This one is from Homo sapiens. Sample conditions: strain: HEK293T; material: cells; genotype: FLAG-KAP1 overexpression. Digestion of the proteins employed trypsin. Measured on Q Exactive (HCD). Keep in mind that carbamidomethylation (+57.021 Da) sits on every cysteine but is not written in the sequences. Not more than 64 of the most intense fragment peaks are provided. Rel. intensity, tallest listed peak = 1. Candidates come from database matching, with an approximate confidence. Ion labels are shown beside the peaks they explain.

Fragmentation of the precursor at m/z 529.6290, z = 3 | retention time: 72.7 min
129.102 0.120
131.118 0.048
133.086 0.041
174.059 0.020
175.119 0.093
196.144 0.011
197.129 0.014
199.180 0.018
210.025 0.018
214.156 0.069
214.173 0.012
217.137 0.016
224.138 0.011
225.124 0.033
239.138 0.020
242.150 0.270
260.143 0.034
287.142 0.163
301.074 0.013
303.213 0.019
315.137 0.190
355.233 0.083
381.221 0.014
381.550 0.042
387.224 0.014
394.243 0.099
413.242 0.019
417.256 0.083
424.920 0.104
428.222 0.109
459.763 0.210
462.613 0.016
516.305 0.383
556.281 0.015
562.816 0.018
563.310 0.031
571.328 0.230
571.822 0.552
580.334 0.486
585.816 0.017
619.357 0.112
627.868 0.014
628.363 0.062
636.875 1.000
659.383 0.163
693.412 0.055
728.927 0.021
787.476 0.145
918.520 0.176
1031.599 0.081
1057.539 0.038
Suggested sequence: not identified